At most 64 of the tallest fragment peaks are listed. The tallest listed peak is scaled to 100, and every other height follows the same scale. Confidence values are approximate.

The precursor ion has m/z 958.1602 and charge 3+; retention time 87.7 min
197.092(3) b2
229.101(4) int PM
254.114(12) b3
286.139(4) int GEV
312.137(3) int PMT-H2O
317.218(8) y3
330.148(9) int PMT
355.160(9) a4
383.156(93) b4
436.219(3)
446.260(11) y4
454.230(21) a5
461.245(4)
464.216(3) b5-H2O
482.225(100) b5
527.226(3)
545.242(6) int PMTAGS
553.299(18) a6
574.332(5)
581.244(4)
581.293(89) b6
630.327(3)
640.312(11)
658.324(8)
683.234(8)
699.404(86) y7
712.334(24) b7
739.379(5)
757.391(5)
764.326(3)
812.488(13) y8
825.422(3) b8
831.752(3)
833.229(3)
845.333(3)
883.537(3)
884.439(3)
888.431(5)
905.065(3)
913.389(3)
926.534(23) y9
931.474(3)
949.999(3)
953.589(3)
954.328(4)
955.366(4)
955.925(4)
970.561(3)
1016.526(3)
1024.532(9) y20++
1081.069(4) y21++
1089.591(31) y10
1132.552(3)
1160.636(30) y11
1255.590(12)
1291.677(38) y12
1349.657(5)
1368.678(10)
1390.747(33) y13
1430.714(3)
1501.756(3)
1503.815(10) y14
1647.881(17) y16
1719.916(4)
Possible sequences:
#1 VN(-nh3)GEVVMLPMTAGSIVMAYNLPGVEGLK 0.70
#2 something unlisted 0.30

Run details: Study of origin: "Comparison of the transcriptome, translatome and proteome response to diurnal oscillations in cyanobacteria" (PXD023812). Derived from Synechocystis sp. PCC 6803 substr. GT-I. Recorded for this sample: strain: PCC 6803 substrain GT-I; material: cells; medium: BG-11; setting: turbidostat photobioreactor, artificial day-night light regime, 7% CO2. The digesting enzyme was trypsin. MS instrument: Q Exactive HF | fragmentation: HCD.